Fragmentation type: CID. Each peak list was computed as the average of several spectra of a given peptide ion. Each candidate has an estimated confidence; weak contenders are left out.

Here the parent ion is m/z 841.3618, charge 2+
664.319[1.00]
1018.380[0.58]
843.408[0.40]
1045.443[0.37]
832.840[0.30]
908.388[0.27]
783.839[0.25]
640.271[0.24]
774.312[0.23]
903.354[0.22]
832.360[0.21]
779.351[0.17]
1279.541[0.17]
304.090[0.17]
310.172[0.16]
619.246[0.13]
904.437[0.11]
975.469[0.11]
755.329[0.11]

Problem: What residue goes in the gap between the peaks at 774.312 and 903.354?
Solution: It works out to 129.042, which fits glutamate (E) (residue mass 129.043).

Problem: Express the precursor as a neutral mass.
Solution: The neutral mass is 1680.709 Da, from (m/z − 1.00728) × 2.

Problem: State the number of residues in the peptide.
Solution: Residue count: 14.

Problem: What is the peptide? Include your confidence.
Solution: DGMVSFHEDPEQYK [confident]

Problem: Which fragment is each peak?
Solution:
304.090: b3
310.172: y2
619.246: b6-H2O
640.271: y10++
664.319: y5
755.329: y12++
774.312: b7
779.351: y6
783.839: y13++
832.840: p-NH3++
903.354: b8
908.388: y7
1018.380: b9
1045.443: y8
1279.541: y10

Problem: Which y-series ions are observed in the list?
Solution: y2, y5, y6, y7, y8, y10, y12 and y13.

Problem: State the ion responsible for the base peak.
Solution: What appears at m/z 664.319 is y5, namely the last 5 residues (PEQYK), charge 1+.

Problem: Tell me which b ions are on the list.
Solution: b3, b7, b8 and b9.

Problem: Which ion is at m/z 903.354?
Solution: m/z 903.354 is b8: the first 8 residues (DGMVSFHE), charge 1+.